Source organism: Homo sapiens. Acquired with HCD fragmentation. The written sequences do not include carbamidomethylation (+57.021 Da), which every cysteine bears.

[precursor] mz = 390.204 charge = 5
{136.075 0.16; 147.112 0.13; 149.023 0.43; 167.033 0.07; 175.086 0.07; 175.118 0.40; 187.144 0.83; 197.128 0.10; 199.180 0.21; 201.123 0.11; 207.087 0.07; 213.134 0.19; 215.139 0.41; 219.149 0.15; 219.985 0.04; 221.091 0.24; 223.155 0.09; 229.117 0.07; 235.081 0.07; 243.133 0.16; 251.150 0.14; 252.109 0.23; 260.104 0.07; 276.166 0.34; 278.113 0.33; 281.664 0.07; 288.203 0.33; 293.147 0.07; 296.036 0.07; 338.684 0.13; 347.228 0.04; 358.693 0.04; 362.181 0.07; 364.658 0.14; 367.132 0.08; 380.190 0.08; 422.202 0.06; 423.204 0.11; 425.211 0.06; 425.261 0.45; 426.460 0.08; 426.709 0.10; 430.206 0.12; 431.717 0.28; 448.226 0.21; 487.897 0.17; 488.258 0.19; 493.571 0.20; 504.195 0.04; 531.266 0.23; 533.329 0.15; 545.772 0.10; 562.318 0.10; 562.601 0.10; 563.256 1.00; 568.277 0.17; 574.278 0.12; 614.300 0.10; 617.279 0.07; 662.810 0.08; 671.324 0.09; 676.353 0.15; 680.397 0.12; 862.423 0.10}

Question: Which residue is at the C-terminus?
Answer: The residue is arginine (R).

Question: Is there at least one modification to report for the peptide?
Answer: None.

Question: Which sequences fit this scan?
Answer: LIELHNHDLGENHHLR, probability 0.99

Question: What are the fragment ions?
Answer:
* 175.118 = y1
* 199.180 = a2
* 213.134 = y3++
* 281.664 = y4++
* 288.203 = y2
* 338.684 = y5++
* 362.181 = internal-ELH-H2O
* 367.132 = internal-NHD
* 380.190 = internal-ELH
* 423.204 = y7-NH3++
* 425.261 = y3
* 431.717 = y7++
* 488.258 = y8++
* 493.571 = y12+++
* 504.195 = internal-HNHD
* 531.266 = y13+++
* 545.772 = y9++
* 562.318 = y4
* 574.278 = y14+++
* 614.300 = y10++
* 662.810 = y11-NH3++
* 671.324 = y11++
* 862.423 = y7

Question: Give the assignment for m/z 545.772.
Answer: m/z 545.772: y9++, the last 9 residues (DLGENHHLR), charge 2+.

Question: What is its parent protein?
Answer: Polypyrimidine tract-binding protein 3 (PTBP3, O95758), residues 529 to 544.

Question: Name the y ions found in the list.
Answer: y1, y2, y3, y4, y5, y7, y8, y9, y10, y11, y12, y13 and y14.